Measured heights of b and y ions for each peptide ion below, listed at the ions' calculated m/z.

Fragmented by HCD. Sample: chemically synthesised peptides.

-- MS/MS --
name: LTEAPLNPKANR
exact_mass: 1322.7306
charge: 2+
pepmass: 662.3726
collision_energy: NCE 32
mass/charge	intensity	assignment
175.1190	230	y(1)
215.1390	280	b(2)
289.1619	60	y(2)
344.1816	110	b(3)
350.1985	90	y(6)^2
360.1990	140	y(3)
455.2669	440	y(8)^2
488.2939	100	y(4)
490.7854	190	y(9)^2
585.3467	999	y(5)

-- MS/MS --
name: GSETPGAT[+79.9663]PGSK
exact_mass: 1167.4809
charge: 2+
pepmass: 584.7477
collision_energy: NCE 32
mass/charge	intensity	assignment
145.0608	150	b(2)
147.1128	30	y(1)
234.1448	30	y(2)
274.1034	130	b(3)
291.1663	20	y(3)
375.1510	210	b(4)
388.2191	689	y(4)
397.6758	490	y(8)^2
448.1997	100	y(9)^2
569.2331	20	y(5)
640.2702	30	y(6)
697.2916	140	y(7)
794.3444	999	y(8)
895.3921	70	y(9)

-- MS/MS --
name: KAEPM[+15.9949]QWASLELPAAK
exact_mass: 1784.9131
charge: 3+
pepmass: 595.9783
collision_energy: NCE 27
mass/charge	intensity	assignment
147.1128	50	y(1)
193.6235	20	y(4)^2
200.1394	40	b(2)
218.1499	50	y(2)
287.1387	70	b(5)^2
289.1870	30	y(3)
329.1819	350	b(3)
351.1680	70	b(6)^2
371.2289	80	y(7)^2
386.2398	639	y(4)
414.7449	40	y(8)^2
426.2347	30	b(4)
444.2076	220	b(7)^2
450.2635	10	y(9)^2
479.7262	270	b(8)^2
499.3239	320	y(5)
523.2422	90	b(9)^2
543.3031	20	y(10)^2
573.2701	160	b(5)
579.7842	20	b(10)^2
628.3665	679	y(6)
644.3055	50	b(11)^2
701.3287	519	b(6)
729.3765	90	y(13)^2
741.4505	280	y(7)
820.4111	10	b(15)^2
828.4825	999	y(8)
887.4080	170	b(7)
899.5197	380	y(9)
958.4451	140	b(8)
1045.4772	100	b(9)
1085.5990	50	y(10)
1158.5612	10	b(10)
1287.6038	10	b(11)

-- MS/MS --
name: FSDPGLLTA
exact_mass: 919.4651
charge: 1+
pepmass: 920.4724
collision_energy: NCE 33
mass/charge	intensity	assignment
350.1347	170	b(3)
504.2089	300	b(5)
571.3450	929	y(6)
617.2930	999	b(6)
730.3770	869	b(7)
831.4247	170	b(8)

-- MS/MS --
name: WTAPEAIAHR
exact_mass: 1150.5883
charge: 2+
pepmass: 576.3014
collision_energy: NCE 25
mass/charge	intensity	assignment
175.1190	48	y(1)
288.1343	270	b(2)
312.1779	48	y(2)
359.1714	95	b(3)
383.2150	95	y(3)
397.2194	476	y(7)^2
432.7379	793	y(8)^2
483.2618	95	y(9)^2
496.2990	48	y(4)
567.3362	63	y(5)
696.3787	63	y(6)
793.4315	999	y(7)
864.4686	507	y(8)
965.5163	127	y(9)
977.4839	16	b(9)

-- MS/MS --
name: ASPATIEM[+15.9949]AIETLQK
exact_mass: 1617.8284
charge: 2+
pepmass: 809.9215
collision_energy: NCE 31
mass/charge	intensity	assignment
147.1128	230	y(1)
159.0764	80	b(2)
256.1292	170	b(3)
275.1714	220	y(2)
327.1663	180	b(4)
388.2554	170	y(3)
428.2140	160	b(5)
489.3031	490	y(4)
618.3457	470	y(5)
646.8420	80	y(11)^2
730.8869	999	y(13)^2
802.4669	370	y(7)
888.4131	80	b(9)
949.5023	390	y(8)
1078.5449	949	y(9)
1191.6289	410	y(10)
1292.6766	420	y(11)
1363.7137	160	y(12)

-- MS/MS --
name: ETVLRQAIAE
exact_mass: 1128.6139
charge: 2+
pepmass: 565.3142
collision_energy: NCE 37
mass/charge	intensity	assignment
148.0604	989	y(1)
219.0975	999	y(2)
231.0975	110	b(2)
330.1660	40	b(3)
332.1816	20	y(3)
364.2085	60	b(6)^2
399.7271	90	b(7)^2
599.3511	120	b(5)
687.3784	190	y(6)
727.4097	110	b(6)
798.4468	789	b(7)
800.4625	290	y(7)
899.5309	290	y(8)
911.5309	599	b(8)
982.5680	180	b(9)
1000.5786	20	y(9)

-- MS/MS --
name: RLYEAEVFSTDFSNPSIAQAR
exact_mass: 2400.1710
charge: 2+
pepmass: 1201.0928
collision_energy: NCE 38
mass/charge	intensity	assignment
175.1190	925	y(1)
374.2146	148	y(3)
445.2518	222	y(4)
562.2984	370	b(4)
742.4206	444	y(7)
762.3781	518	b(6)
861.4465	222	b(7)
1008.5149	259	b(8)
1090.5640	999	y(10)
1311.6216	703	b(11)
1393.6707	259	y(13)
1540.7390	296	y(14)
1639.8075	148	y(15)
1659.7649	370	b(14)